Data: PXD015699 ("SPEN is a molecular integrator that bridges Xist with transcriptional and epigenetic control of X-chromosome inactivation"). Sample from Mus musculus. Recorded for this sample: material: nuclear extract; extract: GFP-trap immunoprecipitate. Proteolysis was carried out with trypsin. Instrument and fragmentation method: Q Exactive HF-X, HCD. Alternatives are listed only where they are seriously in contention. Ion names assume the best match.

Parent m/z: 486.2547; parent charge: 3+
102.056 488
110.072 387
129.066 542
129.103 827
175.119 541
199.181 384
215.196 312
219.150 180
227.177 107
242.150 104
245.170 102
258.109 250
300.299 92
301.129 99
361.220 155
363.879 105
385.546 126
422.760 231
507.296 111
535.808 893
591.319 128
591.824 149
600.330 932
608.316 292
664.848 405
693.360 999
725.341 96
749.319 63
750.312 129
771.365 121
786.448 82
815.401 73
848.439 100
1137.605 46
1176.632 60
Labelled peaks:
mz,ion
175.119,y1 +R
361.220,y3 +SV
786.448,y7
507.296,y9++ +AR
535.808,y10++ +G
600.330,y11++ +E
664.848,y12++ +E
693.360,y13++ +G
129.066,b2 +AG
258.109,b3 +E
591.319,y11-H2O++
102.056,imm. E
591.824,y11-H2O++ iso1
Best match: AGEEGARPAKESVR (99%)
Monoisotopic mass: 1455.7430 Da
Precursor error: -0.5 ppm
Explained intensity: 58%
Bond coverage: 8 of 13
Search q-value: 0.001
Protein match: Probable fibrosin-1 (Fbrs, Q8R089)
Location: 289-302
Species: Mus musculus
Order not fixed by the main ion series: A6-R7, P8-E11, S12-V13